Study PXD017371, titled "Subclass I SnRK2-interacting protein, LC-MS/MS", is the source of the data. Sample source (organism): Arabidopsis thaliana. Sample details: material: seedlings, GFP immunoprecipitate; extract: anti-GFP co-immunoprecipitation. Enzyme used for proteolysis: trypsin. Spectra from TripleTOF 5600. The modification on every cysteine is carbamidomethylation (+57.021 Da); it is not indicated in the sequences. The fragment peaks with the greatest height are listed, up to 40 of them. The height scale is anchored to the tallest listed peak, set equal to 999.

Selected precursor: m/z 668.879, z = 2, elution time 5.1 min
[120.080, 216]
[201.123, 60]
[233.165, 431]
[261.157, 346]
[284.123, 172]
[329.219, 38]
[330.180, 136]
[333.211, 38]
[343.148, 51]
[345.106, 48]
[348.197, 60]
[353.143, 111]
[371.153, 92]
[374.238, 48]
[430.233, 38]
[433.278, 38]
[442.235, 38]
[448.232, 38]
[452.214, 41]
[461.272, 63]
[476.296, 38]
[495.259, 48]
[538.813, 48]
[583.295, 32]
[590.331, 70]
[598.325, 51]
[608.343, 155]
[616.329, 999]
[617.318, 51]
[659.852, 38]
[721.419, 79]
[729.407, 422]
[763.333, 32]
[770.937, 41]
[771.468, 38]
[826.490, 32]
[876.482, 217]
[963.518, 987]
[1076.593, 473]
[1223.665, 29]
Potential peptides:
1) LFISFIPADSVK: 0.99
Mods: none
Calculated mass: 1335.7438 Da
Share of listed intensity explained: 86%
Backbone bonds with an ion: 8 of 11
Observed mass: 1335.743 Da
Stretches of unproven order: P7-A8, S10-K12
Labelled peaks:
120.080 → imm F
201.123 → internal-IS
233.165 → a(2)
261.157 → b(2)
284.123 → internal-PAD
333.211 → y(3)
371.153 → internal-PADS
374.238 → b(3)
430.233 → y(4)-H2O
433.278 → a(4)
448.232 → y(4)
461.272 → b(4)
495.259 → internal-FISF
538.813 → y(10)^2+
590.331 → b(5)-H2O
598.325 → y(6)-H2O
608.343 → b(5)
616.329 → y(6)
721.419 → b(6)
729.407 → y(7)
876.482 → y(8)
963.518 → y(9)
1076.593 → y(10)
1223.665 → y(11)